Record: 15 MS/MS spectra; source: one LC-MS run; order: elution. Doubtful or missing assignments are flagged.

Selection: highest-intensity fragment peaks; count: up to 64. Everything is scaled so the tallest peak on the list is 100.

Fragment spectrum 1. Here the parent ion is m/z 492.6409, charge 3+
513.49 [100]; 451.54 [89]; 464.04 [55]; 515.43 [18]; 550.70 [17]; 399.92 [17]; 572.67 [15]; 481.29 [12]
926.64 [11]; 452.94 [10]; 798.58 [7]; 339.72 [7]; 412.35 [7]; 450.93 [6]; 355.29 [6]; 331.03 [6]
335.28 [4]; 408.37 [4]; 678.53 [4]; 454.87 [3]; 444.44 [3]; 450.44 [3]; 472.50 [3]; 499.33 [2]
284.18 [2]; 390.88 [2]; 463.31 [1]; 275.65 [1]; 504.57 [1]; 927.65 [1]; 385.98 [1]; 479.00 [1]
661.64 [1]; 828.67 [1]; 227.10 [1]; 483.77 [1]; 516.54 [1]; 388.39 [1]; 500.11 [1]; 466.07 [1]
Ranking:
1. (+304.21)-PIGPEQVK(+304.21) [secure, 99%]
Monoisotopic mass: 1474.9005 Da
Mass error: +0.3 ppm
Measured neutral mass: 1474.901 Da
Stretches of unproven order: P1-I2
Annotated peaks: y1 451.54, y2 550.70, y3 678.53, y5^2 452.94, y6^2 481.29, b2 515.43, b3 572.67, b4^2 335.28, b5 798.58, b5^2 399.92, b6 926.64, b6^2 464.04, b7^2 513.49, y6-18^2 472.50, b6-18^2 454.87, b2 13C 516.54, b6 13C 927.65

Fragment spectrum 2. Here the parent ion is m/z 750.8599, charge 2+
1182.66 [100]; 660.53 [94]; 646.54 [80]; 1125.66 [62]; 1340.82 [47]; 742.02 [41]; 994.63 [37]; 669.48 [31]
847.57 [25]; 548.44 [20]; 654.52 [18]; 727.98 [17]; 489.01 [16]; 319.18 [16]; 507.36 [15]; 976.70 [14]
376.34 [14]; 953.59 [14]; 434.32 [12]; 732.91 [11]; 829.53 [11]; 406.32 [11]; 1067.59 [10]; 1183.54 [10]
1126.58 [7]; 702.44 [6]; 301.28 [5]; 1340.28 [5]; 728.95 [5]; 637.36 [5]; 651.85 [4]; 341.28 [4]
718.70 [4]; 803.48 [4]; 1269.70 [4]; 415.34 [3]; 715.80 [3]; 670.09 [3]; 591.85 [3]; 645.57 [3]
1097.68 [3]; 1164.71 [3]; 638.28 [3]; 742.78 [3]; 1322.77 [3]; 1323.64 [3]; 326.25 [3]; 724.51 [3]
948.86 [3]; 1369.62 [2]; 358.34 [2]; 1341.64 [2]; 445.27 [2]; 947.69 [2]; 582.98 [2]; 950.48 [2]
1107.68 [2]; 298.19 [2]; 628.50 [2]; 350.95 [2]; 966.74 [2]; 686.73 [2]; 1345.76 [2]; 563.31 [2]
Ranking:
1. (+304.21)-ENPTTFMGHY [secure, 99%]
Monoisotopic mass: 1499.7040 Da
Mass error: +0.9 ppm
Measured neutral mass: 1499.705 Da
Stretches of unproven order: none
Annotated peaks: y2 319.18, y3 376.34, y4 507.36, y5 654.52, y8 953.59, y9 1067.59, b1 434.32, b2 548.44, b3 645.57, b5 847.57, b6 994.63, b7 1125.66, b8 1182.66, b9^2 660.53, y2-18 301.28, y3-18 358.34, b3-17 628.50, b5-18 829.53, b6-18 976.70, b7-18 1107.68, b8-18 1164.71, a1 406.32, a7 1097.68, p-18^2 742.02, b7 13C 1126.58, b8 13C 1183.54

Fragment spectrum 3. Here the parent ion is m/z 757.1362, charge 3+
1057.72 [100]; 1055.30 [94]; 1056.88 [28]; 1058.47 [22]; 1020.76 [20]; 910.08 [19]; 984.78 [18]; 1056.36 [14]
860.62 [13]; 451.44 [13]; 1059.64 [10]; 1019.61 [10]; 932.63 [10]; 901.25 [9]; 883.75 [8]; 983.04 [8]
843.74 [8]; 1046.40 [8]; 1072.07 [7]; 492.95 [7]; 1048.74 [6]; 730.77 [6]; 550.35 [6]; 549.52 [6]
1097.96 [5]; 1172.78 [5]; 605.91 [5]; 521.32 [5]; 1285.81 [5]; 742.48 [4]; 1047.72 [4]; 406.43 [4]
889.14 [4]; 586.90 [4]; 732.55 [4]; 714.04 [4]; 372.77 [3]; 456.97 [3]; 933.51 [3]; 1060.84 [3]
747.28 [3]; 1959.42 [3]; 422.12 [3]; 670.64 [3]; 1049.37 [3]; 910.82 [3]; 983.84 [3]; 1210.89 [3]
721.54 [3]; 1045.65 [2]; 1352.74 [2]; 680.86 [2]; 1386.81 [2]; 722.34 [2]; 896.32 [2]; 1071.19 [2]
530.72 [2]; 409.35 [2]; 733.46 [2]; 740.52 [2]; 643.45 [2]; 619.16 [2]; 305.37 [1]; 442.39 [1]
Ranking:
1. (+304.21)-VVHVN(+0.98)GFGK(+304.21)ITGK(+304.21) [uncertain, 40%]
Measured neutral mass: 2268.387 Da
Annotated peaks: y1 451.44, y11^2 883.75, b7 1058.47, b12^2 910.08, b4-18 721.54, b8-18^2 549.52, b12-18^2 901.25, b7 13C 1059.64

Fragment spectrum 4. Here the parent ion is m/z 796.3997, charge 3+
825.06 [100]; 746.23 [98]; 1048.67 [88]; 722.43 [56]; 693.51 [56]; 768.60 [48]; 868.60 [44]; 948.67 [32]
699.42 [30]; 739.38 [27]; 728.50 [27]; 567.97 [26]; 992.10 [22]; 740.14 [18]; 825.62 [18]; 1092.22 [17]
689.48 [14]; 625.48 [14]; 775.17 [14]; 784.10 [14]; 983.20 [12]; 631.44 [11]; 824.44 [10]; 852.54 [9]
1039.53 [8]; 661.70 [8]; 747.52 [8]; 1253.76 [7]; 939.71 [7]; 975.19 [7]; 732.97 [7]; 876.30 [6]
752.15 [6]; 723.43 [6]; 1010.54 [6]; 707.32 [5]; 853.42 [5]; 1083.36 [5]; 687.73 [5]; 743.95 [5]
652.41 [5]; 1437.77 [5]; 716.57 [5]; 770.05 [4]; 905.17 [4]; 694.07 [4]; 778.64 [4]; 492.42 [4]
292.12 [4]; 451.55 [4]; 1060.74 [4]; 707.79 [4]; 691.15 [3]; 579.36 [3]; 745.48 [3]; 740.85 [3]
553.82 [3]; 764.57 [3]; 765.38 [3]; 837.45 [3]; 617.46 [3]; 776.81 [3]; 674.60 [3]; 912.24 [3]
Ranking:
1. (+304.21)-YRLPSNVDQSALSC(+57.02)SLSAD [secure, 99%]
Monoisotopic mass: 2386.1759 Da
Mass error: +0.6 ppm
Measured neutral mass: 2386.177 Da
Stretches of unproven order: Y1-V7, A18-D19
Annotated peaks: y3 292.12, y5 492.42, y6 652.41, y7 739.38, y8 852.54, y10 1010.54, b7^2 567.97, b8^2 625.48, b9^2 689.48, b10^2 732.97, b11^2 768.60, b12^2 825.06, b13^2 868.60, b14^2 948.67, b15^2 992.10, b16^2 1048.67, b17^2 1092.22, b15-18^2 983.20, b16-18^2 1039.53, y8 13C 853.42

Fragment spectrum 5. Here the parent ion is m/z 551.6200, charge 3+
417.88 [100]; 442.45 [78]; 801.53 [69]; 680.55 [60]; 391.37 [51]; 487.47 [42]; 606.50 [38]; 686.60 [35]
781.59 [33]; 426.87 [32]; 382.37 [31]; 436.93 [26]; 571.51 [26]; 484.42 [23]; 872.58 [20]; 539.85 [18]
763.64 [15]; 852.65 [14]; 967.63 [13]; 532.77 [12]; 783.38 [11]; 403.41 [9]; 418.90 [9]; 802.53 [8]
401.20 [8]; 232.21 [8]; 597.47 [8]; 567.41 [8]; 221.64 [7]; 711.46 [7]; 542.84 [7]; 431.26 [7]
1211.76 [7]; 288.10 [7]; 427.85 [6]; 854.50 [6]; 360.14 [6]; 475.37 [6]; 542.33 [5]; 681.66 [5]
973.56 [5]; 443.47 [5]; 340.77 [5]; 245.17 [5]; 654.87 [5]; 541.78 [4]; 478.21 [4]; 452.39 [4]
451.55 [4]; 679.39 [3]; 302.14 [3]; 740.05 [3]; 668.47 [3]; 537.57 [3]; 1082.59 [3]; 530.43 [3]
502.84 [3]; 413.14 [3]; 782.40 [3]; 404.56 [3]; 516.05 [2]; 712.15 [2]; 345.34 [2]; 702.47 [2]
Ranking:
1. (+304.21)-FDITADDEPLGR [secure, 99%]
Monoisotopic mass: 1651.8378 Da
Mass error: +0.2 ppm
Measured neutral mass: 1651.838 Da
Stretches of unproven order: none
Annotated peaks: y2 232.21, y3 345.34, y4 442.45, y5 571.51, y6 686.60, y7 801.53, y8 872.58, y8^2 436.93, y9 973.56, y9^2 487.47, b1 452.39, b2 567.41, b3 680.55, b4 781.59, b4^2 391.37, b5 852.65, b5^2 426.87, b6 967.63, b6^2 484.42, b7 1082.59, b8 1211.76, b8^2 606.50, b11^2 740.05, y6-18 668.47, b4-18 763.64, b6-18^2 475.37, b7-18^2 532.77, b8-18^2 597.47, b10-18^2 702.47, y4 13C 443.47, b3 13C 681.66, b4 13C 782.40, y7 13C 802.53

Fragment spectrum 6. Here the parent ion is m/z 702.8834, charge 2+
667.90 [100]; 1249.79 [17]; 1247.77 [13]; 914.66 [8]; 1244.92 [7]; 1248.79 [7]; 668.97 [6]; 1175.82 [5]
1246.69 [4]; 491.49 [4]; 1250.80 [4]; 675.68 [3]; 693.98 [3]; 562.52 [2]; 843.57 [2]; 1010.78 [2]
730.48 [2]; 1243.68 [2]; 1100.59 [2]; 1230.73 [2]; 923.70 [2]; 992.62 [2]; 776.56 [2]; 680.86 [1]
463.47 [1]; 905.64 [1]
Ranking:
1. (+304.21)-WALTFSYGR [probable, 90%]
Monoisotopic mass: 1403.7522 Da
Mass error: +0.0 ppm
Measured neutral mass: 1403.752 Da
Stretches of unproven order: T4-F5, Y7-R9
Annotated peaks: y7 843.57, y8 914.66, b1 491.49, b2 562.52, b3 675.68, b5 923.70, b6 1010.78, b5-18 905.64, a1 463.47, p-18^2 693.98

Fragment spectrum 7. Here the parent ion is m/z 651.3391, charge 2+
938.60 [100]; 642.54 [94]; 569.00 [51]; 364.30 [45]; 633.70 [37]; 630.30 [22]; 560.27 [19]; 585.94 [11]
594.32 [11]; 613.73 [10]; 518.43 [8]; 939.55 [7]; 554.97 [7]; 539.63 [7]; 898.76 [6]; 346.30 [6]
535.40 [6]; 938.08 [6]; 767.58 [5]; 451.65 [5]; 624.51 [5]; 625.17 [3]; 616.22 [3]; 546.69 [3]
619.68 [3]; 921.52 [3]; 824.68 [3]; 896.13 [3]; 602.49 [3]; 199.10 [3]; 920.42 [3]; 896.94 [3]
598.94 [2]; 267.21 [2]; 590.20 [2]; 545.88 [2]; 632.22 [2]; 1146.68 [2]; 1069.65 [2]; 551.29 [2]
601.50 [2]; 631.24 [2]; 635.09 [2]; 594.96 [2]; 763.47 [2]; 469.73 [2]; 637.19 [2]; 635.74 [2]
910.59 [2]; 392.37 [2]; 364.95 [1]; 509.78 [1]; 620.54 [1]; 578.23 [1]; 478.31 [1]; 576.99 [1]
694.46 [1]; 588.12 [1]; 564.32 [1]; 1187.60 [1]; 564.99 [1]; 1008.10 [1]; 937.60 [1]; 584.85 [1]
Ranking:
1. (+304.21)-SFLDGNPTF [secure, 99%]
Monoisotopic mass: 1300.6624 Da
Mass error: +1.0 ppm
Measured neutral mass: 1300.664 Da
Stretches of unproven order: S1-D4, T8-F9
Annotated peaks: y2 267.21, y3 364.30, y5 535.40, b4 767.58, b5 824.68, b6 938.60, y3-18 346.30, y5-17 518.43, b6-17 921.52, a3 624.51, p-18^2 642.54, b6 13C 939.55

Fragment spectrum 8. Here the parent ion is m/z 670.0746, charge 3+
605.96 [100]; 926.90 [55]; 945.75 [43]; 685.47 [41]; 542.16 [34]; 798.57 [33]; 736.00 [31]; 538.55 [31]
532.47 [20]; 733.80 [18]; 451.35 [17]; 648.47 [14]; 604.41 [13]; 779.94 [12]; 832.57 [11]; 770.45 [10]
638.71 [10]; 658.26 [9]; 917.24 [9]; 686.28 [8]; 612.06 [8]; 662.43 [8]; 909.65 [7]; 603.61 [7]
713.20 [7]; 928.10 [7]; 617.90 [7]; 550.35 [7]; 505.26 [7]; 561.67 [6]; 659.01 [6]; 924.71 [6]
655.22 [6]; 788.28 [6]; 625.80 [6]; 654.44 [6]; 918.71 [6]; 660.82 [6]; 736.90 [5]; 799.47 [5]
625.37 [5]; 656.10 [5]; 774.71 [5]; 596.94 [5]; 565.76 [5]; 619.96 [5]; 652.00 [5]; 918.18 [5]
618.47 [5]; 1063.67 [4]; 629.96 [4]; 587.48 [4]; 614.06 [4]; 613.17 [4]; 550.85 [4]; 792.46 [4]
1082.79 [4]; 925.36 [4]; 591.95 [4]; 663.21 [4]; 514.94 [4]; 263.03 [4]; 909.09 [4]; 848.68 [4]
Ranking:
1. (+304.21)-VTLDVLHQIFSK(+304.21) [secure, 99%]
Monoisotopic mass: 2007.2014 Da
Mass error: +0.3 ppm
Measured neutral mass: 2007.202 Da
Stretches of unproven order: V1-L3
Annotated peaks: y1 451.35, y2 538.55, y3 685.47, y4 798.57, y5 926.90, y6 1063.67, y6^2 532.47, y8^2 638.71, b3 618.47, b5 832.57, b6 945.75, b7 1082.79, b7^2 542.16, b8^2 605.96, b10^2 736.00, b11^2 779.94, y5-17 909.65, b11-18^2 770.45, y3 13C 686.28, y4 13C 799.47

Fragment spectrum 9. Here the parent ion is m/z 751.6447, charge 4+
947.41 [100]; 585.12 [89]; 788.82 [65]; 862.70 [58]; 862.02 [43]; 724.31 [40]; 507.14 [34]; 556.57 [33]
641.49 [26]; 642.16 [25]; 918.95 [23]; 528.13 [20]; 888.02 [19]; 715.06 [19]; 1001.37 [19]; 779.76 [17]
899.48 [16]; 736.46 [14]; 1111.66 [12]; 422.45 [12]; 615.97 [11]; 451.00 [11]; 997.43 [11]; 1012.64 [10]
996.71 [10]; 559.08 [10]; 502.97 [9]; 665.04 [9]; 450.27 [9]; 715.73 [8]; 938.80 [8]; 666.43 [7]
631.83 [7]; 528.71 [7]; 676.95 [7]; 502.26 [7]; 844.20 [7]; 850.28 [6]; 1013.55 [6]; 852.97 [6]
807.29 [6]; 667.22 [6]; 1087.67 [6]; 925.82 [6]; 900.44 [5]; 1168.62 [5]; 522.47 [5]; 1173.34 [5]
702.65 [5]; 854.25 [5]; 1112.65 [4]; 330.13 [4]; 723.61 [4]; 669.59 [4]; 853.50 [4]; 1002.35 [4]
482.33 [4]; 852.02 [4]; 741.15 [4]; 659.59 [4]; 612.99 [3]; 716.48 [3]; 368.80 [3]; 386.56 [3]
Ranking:
1. (+304.21)-AC(+57.02)EAYLVGLFEDTNLC(+57.02)AIHAK(+304.21) [secure, 99%]
Monoisotopic mass: 3002.5491 Da
Mass error: +0.2 ppm
Measured neutral mass: 3002.550 Da
Stretches of unproven order: A1-A4, A17-I18, A20-K21
Annotated peaks: y2 522.47, y3 659.59, y5^2 422.45, y7^2 559.08, y8^2 615.97, y9^2 666.43, y10^2 724.31, y11^2 788.82, y12^2 862.02, y13^2 918.95, y14^2 947.41, y15^2 996.71, y15^3 665.04, b4 736.46, b5 899.48, b5^2 450.27, b6 1012.64, b7 1111.66, b7^2 556.57, b8 1168.62, b8^2 585.12, b15^2 1001.37, b18^2 1173.34, y3-18 or b9^2 641.49, b10^2 or y10-18^2 715.06, b11^2 or y11-18^2 779.76, b5 13C 900.44, b6 13C 1013.55, b7 13C 1112.65

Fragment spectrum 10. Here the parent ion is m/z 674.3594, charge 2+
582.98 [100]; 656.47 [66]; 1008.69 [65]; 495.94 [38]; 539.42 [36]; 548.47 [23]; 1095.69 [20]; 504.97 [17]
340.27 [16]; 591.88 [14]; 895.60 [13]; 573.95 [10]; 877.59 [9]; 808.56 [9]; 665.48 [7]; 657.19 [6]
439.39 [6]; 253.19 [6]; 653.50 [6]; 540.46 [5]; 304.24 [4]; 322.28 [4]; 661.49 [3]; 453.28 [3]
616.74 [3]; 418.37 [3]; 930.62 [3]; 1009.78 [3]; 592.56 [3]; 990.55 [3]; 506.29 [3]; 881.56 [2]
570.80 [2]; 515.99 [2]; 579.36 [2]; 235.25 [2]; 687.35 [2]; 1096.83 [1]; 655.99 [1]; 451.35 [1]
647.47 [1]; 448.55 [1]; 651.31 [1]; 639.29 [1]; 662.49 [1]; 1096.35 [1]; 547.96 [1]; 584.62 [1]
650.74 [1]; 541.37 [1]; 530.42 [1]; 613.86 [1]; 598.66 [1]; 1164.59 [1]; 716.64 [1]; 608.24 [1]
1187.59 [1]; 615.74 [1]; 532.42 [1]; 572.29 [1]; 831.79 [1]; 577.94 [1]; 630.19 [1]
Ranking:
1. (+304.21)-INEFSISSF [secure, 99%]
Monoisotopic mass: 1346.7043 Da
Mass error: -0.0 ppm
Measured neutral mass: 1346.704 Da
Stretches of unproven order: N2-E3, S8-F9
Annotated peaks: y2 253.19, y3 340.27, y4 453.28, y8 930.62, b1 418.37, b3 661.49, b4 808.56, b5 895.60, b6 1008.69, b7 1095.69, y3-18 322.28, b5-18 877.59, b6-18 990.55, p-18^2 665.48, b3 13C 662.49, b6 13C 1009.78

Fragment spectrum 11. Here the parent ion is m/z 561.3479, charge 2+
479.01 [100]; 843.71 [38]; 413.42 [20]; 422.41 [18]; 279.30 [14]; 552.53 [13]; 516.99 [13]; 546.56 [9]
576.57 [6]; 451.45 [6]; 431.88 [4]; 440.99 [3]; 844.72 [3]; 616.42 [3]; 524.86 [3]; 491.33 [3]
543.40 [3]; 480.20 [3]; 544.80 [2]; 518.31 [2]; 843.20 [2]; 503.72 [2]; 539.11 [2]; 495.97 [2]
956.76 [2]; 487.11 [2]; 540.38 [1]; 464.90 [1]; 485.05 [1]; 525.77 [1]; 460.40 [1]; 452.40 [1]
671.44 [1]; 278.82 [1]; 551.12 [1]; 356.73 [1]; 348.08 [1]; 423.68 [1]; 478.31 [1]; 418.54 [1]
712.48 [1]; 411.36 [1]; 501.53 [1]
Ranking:
1. (+304.21)-LQPSIIF [probable, 90%]
Monoisotopic mass: 1120.6817 Da
Mass error: -0.4 ppm
Measured neutral mass: 1120.681 Da
Stretches of unproven order: L1-Q2, P3-I5, I6-F7
Annotated peaks: y2 279.30, y5 576.57, b2 546.56, b5 843.71, a2 518.31, p-18^2 552.53, b5 13C 844.72

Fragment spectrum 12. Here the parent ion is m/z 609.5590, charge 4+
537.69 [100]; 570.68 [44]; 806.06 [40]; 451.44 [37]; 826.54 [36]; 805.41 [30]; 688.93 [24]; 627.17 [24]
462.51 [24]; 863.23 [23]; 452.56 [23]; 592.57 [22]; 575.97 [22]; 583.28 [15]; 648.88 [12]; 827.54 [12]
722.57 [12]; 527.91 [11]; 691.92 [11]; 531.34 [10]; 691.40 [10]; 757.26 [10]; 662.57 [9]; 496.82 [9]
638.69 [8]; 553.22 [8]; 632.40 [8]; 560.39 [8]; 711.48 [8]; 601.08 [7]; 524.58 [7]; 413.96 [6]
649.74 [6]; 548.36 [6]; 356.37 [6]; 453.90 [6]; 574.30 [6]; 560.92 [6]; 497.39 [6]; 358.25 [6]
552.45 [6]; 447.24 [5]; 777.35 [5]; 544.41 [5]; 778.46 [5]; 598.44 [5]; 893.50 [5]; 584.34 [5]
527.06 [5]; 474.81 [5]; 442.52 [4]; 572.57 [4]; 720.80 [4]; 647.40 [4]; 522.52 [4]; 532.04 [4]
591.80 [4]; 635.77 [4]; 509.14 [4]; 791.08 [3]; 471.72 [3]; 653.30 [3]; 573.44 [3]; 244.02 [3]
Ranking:
1. (+304.21)-FMQDPMEIFVDD(-18.01)ETK(+304.21) [uncertain, 50%]
2. (+304.21)-FMQDPMEIFVD(-18.01)DETK(+304.21) [outside chance, 20%]
3. (+304.21)-FMQDPMEIFVDDE(-18.01)TK(+304.21) [outside chance, 15%]
Measured neutral mass: 2434.207 Da
Annotated peaks (top candidate): y1 451.44, y2 552.45, y5 893.50, y6^2 496.82, y7^2 570.68, y8^2 627.17, y9^2 691.40, y10^2 757.26, y11^2 805.41, y12^2 863.23, b3 711.48, b4 826.54, b5^2 462.51, b7^2 592.57, b8^2 648.88, b9^2 722.57, b2 or b7-18^2 583.28, b4 13C 827.54

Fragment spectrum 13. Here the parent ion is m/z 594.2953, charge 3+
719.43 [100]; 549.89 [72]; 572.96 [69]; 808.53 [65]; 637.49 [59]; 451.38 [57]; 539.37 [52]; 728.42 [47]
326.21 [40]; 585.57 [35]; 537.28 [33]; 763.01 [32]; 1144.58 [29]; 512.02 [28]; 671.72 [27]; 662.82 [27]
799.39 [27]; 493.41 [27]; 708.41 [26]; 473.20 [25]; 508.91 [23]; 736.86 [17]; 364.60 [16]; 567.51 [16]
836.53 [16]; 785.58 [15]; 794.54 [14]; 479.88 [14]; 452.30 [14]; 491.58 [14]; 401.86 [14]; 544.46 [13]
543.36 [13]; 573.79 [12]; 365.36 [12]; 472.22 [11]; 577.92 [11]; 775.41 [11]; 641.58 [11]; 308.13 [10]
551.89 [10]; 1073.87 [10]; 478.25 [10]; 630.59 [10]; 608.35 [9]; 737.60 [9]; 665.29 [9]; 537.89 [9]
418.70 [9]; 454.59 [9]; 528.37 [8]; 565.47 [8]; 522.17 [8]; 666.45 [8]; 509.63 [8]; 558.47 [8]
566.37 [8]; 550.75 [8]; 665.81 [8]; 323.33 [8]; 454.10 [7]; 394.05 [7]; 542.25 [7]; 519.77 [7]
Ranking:
1. (+304.21)-FLYGC(+57.02)QAPTIC(+57.02)F [secure, 99%]
Monoisotopic mass: 1779.8649 Da
Mass error: -0.5 ppm
Measured neutral mass: 1779.864 Da
Stretches of unproven order: F1-L2, Y3-G4, P8-I10
Annotated peaks: y2 326.21, y5 637.49, y6 708.41, y7 836.53, b2 565.47, b4 785.58, b7 1144.58, b7^2 572.96, b11^2 808.53, y2-18 308.13, y4-18 522.17, b6-18^2 528.37, b10-18^2 719.43, b6^2 or a2 537.28, b3 or b10^2 728.42

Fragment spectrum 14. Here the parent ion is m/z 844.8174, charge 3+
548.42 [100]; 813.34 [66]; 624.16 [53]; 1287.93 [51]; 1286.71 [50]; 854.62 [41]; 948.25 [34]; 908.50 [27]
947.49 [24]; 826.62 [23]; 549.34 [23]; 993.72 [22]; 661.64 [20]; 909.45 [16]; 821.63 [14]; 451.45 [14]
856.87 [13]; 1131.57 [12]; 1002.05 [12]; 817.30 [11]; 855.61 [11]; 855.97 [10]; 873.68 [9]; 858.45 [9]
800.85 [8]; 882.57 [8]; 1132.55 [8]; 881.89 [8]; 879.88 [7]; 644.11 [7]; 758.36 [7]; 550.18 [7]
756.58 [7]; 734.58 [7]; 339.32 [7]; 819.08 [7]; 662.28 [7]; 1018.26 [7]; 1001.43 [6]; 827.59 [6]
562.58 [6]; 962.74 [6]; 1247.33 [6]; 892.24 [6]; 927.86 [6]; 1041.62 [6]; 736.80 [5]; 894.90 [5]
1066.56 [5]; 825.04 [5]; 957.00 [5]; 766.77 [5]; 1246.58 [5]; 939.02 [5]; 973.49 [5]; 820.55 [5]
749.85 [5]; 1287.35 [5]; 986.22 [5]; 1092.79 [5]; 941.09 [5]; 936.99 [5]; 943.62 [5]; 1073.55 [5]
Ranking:
1. (+304.21)-IID(-18.01)LIPDGYPQISC(+57.02)LPK(+304.21) [favoured, 80%]
Measured neutral mass: 2531.430 Da
Annotated peaks: y1 451.45, y2 548.42, y3 661.64, y4 821.63, y5 908.50, y8^2 624.16, b5 854.62, b7 1066.56, b8^2 562.58, b9 1286.71, b9^2 644.11, b11^2 756.58, b12^2 813.34, b13^2 856.87, b16^2 1041.62, y7-18 1131.57, a5 826.62, y2 13C 549.34, b5 13C 855.61, y5 13C 909.45, y7-18 13C 1132.55

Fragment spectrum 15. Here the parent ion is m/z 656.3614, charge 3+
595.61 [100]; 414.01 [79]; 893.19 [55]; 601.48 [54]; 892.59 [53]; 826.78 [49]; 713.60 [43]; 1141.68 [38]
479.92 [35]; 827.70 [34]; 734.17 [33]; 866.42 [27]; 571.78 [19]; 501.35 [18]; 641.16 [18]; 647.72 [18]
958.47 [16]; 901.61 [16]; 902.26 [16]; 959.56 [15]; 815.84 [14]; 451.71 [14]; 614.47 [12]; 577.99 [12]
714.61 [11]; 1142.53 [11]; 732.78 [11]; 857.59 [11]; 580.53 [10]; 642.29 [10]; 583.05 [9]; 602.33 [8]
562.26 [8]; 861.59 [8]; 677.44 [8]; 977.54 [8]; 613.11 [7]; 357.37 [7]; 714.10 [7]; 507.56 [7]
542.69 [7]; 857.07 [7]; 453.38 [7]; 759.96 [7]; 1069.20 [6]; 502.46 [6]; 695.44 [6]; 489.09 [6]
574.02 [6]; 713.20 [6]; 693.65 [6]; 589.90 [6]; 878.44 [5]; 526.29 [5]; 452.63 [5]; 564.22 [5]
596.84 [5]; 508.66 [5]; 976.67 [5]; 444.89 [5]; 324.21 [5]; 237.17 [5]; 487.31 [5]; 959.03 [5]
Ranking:
1. (+304.21)-IPVVLPEDEGIYTAF [favoured, 80%]
Measured neutral mass: 1966.062 Da
Annotated peaks: y2 237.17, y4 501.35, y5 614.47, y10 1141.68, b4 713.60, b5 826.78, b5^2 414.01, b11^2 734.17, b12^2 815.84, b13^2 866.42, b14^2 901.61, b13-18^2 857.07, b14-18^2 892.59, y4 13C 502.46, y10 13C 1142.53

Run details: The analysed material came from Mus musculus. Sample conditions: material: retina; mixed conditions: nine mouse strains at 4, 12 and 18 months, both sexes, plus pooled carrier channel. For digestion, trypsin was used. How were the spectra acquired? On Orbitrap Eclipse, using CID. The fragment scans are low resolution (about ±0.5 m/z).